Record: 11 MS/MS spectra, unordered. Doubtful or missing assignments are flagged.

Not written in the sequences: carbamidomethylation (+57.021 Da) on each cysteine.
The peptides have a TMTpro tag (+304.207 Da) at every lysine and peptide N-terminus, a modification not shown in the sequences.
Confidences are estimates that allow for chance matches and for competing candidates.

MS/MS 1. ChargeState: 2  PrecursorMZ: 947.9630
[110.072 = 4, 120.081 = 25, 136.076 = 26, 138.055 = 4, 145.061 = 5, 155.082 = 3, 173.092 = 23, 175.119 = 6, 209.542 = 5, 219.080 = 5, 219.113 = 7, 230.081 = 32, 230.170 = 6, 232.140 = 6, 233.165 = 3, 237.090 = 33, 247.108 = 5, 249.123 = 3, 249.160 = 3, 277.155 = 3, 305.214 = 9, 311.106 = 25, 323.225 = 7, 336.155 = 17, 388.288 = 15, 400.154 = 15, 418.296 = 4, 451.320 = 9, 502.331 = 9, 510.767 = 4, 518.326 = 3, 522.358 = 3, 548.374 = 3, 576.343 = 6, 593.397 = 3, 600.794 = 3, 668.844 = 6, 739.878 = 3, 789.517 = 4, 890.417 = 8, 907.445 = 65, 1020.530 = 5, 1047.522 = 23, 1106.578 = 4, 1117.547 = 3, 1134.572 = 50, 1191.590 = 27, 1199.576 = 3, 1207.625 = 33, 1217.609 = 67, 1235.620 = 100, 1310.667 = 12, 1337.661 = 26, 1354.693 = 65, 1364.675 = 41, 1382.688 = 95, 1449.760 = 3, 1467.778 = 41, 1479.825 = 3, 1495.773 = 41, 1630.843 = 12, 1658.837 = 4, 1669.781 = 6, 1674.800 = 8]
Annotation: y2 +M(ox)A (237.090); y3 +Y (400.154); b2 +RD (576.343); b5 +ESD (907.445); b6 +I (1020.530); b6²⁺ (510.767); b7 +N (1134.572); b8 +T (1235.620); b9 +F (1382.688); b10 +I (1495.773); b11 +Y (1658.837); y2-CH4SO (173.092); y2-H2O (219.080); y3-CH4SO (336.155); b5-NH3 (890.417); b7-NH3 (1117.547); b8-H2O (1217.609); b9-H2O (1364.675); b10-NH3²⁺ (739.878); a7 (1106.578); a8 (1207.625); a9 (1354.693); a10 (1467.778); a11 (1630.843); internal-TF (249.123); internal-IY-CO (249.160); internal-IY (277.155); internal-YM(ox) (311.106); immonium F (120.081); immonium Y (136.076); whole tag (305.214)
Top hit: RDESDINTFIYM(ox)A (99%)
Modifications: oxidation on M12; Cleavages seen: 8 of 12; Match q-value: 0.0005; Protein's organism: Homo sapiens

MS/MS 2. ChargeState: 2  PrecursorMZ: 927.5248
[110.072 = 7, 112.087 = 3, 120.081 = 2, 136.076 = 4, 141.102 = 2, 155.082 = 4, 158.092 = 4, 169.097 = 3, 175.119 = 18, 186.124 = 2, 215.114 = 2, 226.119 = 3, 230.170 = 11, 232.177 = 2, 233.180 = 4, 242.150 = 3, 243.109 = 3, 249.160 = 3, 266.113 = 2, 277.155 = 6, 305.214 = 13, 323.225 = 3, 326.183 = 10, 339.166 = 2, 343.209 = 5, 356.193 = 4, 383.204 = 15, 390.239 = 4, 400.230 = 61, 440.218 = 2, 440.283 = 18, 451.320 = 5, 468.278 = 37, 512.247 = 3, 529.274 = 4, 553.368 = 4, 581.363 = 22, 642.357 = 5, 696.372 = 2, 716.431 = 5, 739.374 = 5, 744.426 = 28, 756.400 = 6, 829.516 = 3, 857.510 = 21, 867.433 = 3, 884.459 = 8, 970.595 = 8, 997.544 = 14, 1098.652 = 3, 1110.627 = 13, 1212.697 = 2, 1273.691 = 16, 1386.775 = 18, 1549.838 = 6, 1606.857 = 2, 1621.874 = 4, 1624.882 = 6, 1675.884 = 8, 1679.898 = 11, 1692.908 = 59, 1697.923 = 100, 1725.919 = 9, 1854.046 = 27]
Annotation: y1 +R (175.119); y3 +PA (343.209); y4 +G (400.230); y5 +E (529.274); y6 +L (642.357); y7 +N (756.400); y8 +Q (884.459); y9 +I (997.544); y10 +I (1110.627); y11 +Y (1273.691); y12 +L (1386.775); b1 +Y (468.278); b2 +L (581.363); b3 +Y (744.426); b4 +I (857.510); b5 +I (970.595); b6 +Q (1098.652); b7 +N (1212.697); y1-NH3 (158.092); y3-NH3 (326.183); y4-NH3 (383.204); y5-NH3 (512.247); y7-NH3 (739.374); y8-NH3 (867.433); a1 (440.283); a2 (553.368); a3 (716.431); a4 (829.516); precursor (1854.046); internal-PA-CO (141.102); internal-GP (155.082); internal-PA (169.097); internal-QN-CO (215.114); internal-GPA (226.119); internal-IQ (242.150); internal-QN (243.109); internal-LY-CO (249.160); internal-LY (277.155); internal-IQN (356.193); internal-LYI (390.239); immonium R-NH3 (112.087); immonium Y (136.076); whole tag (305.214)
Top hit: YLYIIQNLEGPAR (99%)
Modifications: only the fixed ones; Cleavages seen: 11 of 12; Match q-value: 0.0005; Protein's organism: Homo sapiens

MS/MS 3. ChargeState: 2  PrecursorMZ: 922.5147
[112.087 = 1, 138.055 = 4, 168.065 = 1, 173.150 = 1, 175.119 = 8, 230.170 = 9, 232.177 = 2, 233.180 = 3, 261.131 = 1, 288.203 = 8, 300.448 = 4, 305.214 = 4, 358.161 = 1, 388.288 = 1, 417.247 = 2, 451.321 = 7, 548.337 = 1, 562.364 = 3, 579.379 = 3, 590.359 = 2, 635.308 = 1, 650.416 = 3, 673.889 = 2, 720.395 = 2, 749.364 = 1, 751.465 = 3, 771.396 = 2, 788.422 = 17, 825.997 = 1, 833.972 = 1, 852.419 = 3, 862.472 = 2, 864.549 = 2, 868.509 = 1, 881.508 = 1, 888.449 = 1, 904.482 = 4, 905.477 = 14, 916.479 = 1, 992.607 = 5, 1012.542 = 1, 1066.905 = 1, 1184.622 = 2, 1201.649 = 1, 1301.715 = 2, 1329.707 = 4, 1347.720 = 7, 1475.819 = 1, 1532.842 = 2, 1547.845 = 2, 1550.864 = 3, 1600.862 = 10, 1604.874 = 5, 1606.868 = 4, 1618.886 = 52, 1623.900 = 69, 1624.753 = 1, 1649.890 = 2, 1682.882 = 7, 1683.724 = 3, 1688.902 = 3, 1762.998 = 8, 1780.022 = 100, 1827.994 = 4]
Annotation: y1 +K (451.321); y2 +Q (579.379); y3 +A (650.416); y4 +T (751.465); y5 +I (864.549); y6 +Q (992.607); b2 +ER (590.359); b4 +M(ox)D (852.419); b4-CH4SO (788.422); b5-CH4SO (916.479); b8-CH4SO (1201.649); b9-CH4SO (1329.707); a2 (562.364); immonium R-NH3 (112.087); whole tag (305.214)
Top hit: ERM(ox)DQITAQK (90%)
Modifications: oxidation on M3; Cleavages seen: 7 of 9; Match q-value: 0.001; Protein's organism: Homo sapiens

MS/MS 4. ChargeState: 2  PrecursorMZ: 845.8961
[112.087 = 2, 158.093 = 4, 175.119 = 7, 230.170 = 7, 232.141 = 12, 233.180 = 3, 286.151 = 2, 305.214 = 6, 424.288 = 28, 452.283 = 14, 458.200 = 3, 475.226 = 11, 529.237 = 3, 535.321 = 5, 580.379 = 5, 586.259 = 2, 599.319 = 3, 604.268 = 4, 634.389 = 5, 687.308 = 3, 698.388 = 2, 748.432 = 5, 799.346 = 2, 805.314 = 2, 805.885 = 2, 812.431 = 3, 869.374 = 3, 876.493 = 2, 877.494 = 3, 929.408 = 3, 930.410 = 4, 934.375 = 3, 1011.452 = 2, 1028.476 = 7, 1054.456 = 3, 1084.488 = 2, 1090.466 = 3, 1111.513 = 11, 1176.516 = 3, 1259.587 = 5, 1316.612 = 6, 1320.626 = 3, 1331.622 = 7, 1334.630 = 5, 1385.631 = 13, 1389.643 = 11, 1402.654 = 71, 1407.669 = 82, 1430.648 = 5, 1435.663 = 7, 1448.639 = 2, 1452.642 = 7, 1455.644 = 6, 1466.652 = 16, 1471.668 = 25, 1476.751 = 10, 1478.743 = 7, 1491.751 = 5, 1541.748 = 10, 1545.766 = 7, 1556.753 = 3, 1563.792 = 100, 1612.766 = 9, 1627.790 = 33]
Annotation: y1 +R (175.119); y2 +G (232.141); y4 +NE (475.226); y5 +E (604.268); b1 +F (452.283); b2 +M(ox) (599.319); b3 +V (698.388); b4 +N (812.431); y1-NH3 (158.093); y4-NH3 (458.200); y5-H2O (586.259); y6-CH4SO (687.308); y8-CH4SO (929.408); y9-CH4SO (1028.476); b2-CH4SO (535.321); b3-CH4SO (634.389); b4-CH4SO (748.432); b5-CH4SO (876.493); a1 (424.288); immonium R-NH3 (112.087); whole tag (305.214)
Top hit: FM(ox)VNQM(ox)ENEGR (90%)
Modifications: oxidation on M2 and oxidation on M6; Cleavages seen: 8 of 10; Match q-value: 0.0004; Protein's organism: Homo sapiens

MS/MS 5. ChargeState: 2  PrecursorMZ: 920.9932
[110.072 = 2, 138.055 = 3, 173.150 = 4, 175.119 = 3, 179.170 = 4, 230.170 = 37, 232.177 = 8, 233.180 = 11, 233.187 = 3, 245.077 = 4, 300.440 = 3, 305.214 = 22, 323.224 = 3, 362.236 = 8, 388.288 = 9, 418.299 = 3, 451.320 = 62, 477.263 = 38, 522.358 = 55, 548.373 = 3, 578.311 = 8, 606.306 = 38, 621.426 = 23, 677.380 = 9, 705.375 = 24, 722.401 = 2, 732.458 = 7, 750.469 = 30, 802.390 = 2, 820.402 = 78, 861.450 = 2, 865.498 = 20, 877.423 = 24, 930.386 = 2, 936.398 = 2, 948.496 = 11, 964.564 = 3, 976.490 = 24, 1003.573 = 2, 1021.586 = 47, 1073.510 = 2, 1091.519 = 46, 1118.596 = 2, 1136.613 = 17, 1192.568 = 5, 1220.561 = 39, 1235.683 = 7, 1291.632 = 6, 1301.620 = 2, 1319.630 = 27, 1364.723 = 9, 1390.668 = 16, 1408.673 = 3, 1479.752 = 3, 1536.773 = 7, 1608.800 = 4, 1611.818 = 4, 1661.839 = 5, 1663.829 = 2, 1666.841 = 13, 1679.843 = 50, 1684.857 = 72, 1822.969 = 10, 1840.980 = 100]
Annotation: y1 +K (451.320); y2 +A (522.358); y3 +V (621.426); y4 +E (750.469); y5 +D (865.498); y6 +V (964.564); y7 +G (1021.586); y8 +D (1136.613); y9 +V (1235.683); y10 +E (1364.723); y11 +D (1479.752); b1 +G (362.236); b2 +D (477.263); b3 +E (606.306); b4 +V (705.375); b5 +D (820.402); b6 +G (877.423); b7 +V (976.490); b8 +D (1091.519); b9 +E (1220.561); b10 +V (1319.630); b11 +A (1390.668); y4-H2O (732.458); y7-H2O (1003.573); y8-H2O (1118.596); b5-H2O (802.390); b8-H2O (1073.510); b10-H2O (1301.620); a3 (578.311); a4 (677.380); a7 (948.496); a9 (1192.568); a10 (1291.632); precursor (1840.980); internal-DE (245.077); whole tag (305.214)
Top hit: GDEVDGVDEVAK (99%)
Modifications: only the fixed ones; Cleavages seen: 11 of 11; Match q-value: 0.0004; Protein's organism: Homo sapiens

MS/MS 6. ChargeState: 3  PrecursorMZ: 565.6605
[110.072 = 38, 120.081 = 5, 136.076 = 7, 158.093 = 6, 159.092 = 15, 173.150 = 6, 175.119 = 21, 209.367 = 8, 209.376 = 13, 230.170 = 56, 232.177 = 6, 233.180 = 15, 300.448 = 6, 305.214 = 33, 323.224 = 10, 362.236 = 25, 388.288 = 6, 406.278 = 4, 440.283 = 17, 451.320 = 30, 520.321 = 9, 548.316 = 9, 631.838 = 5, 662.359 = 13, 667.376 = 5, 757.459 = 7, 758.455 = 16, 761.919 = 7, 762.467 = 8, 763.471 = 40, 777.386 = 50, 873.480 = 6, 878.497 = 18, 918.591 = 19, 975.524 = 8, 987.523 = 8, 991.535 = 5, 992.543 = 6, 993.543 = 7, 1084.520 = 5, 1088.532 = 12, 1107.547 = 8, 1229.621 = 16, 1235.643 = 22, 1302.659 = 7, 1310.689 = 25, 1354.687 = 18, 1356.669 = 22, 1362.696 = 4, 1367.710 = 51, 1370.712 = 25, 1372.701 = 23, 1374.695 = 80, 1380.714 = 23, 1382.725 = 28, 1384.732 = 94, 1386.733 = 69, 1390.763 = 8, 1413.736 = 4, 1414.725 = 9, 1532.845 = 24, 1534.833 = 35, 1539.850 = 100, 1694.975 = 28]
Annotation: no ion series assigned
Top hit: not identified

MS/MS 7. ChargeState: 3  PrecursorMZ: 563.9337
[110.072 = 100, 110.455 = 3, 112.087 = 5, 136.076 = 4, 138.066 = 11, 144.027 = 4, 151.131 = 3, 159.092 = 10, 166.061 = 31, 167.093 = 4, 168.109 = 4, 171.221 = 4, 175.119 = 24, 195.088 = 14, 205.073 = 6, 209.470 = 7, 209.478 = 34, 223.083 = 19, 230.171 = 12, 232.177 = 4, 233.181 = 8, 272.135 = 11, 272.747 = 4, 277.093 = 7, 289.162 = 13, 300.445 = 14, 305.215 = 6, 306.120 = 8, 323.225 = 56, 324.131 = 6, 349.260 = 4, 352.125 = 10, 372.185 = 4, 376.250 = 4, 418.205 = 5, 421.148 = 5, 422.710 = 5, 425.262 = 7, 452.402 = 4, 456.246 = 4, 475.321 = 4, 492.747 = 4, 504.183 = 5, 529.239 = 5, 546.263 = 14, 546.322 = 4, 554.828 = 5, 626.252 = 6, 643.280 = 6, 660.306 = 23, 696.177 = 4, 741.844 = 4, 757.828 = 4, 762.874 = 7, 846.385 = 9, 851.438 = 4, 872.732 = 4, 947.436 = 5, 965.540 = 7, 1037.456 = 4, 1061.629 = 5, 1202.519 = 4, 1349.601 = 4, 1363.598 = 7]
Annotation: no ion series assigned
Top hit: unknown

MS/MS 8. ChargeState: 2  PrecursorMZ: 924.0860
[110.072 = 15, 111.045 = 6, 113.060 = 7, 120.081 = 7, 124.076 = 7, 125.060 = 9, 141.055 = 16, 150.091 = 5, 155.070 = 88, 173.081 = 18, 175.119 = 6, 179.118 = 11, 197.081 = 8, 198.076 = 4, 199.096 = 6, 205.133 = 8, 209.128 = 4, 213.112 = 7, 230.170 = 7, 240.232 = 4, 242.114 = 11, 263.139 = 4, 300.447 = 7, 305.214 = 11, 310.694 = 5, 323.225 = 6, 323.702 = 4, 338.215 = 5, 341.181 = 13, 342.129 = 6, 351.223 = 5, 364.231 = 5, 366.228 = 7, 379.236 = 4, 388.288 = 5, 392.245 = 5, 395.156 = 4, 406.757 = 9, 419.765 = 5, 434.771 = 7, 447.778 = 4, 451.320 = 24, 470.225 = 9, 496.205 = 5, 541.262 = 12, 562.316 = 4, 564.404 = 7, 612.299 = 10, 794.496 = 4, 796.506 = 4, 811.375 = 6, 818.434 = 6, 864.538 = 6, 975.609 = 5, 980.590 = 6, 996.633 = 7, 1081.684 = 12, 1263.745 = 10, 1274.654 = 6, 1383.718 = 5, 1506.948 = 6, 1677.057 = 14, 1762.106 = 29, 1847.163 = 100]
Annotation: no ion series assigned
Top hit: unknown

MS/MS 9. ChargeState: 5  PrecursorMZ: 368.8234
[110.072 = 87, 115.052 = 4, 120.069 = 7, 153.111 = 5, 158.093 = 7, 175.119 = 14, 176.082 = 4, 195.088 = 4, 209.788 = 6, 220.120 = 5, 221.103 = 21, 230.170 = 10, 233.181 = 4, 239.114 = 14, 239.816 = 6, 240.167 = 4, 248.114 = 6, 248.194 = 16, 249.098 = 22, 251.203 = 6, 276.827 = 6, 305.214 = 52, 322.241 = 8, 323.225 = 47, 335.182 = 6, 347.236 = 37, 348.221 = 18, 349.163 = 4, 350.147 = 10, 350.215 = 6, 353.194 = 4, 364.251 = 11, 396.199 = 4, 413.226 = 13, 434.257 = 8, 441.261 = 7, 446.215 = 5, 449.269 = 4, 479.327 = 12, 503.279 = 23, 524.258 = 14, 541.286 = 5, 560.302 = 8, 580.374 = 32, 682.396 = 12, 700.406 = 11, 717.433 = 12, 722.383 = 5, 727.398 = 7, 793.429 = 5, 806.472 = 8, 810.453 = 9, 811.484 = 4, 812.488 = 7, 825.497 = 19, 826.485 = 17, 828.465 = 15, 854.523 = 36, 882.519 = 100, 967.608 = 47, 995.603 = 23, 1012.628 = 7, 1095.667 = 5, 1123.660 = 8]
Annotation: no ion series assigned
Top hit: no peptide assigned

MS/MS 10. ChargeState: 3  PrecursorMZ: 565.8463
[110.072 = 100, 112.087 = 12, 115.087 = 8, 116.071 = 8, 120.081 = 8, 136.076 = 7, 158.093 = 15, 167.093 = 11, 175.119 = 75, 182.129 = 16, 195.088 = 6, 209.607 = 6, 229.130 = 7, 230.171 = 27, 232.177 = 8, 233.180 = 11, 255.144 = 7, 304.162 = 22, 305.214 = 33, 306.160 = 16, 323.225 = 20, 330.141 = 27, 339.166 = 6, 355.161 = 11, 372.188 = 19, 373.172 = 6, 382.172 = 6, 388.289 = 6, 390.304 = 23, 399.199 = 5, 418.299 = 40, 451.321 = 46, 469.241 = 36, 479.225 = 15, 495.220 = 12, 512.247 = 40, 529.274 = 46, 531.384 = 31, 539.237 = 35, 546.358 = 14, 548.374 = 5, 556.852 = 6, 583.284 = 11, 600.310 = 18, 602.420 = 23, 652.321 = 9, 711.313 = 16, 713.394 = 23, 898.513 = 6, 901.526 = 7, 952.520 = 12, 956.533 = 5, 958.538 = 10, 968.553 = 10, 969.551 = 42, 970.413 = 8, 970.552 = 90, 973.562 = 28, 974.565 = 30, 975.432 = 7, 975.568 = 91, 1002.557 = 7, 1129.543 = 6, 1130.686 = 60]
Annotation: no ion series assigned
Top hit: unknown

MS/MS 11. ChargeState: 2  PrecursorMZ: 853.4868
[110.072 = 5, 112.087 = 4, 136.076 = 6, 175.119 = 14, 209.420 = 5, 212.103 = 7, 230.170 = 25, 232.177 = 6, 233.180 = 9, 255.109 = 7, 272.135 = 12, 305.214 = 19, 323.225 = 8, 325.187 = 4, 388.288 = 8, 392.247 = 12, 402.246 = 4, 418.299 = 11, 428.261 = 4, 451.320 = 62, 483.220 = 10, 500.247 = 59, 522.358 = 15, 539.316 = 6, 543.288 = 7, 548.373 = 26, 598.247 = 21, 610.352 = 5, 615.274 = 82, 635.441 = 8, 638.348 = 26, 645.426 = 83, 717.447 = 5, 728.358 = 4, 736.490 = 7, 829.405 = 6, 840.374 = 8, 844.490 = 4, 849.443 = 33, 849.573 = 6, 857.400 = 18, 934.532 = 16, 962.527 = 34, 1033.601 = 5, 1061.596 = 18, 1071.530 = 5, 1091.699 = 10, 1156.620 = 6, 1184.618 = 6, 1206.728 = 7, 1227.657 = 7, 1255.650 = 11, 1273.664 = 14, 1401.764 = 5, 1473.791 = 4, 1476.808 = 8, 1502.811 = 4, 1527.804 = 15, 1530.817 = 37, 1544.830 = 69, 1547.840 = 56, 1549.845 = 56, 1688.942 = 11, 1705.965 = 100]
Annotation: no ion series assigned
Top hit: unassigned

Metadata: Taxon: Homo sapiens. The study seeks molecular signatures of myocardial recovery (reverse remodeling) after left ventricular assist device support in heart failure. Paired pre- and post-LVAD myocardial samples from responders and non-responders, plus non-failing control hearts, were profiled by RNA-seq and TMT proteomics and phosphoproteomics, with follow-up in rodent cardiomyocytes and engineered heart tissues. Peptides were produced with trypsin as the protease. Instrument used: Q Exactive HF-X. Where isotope peaks gave a fragment's charge, it was converted to its singly charged m/z.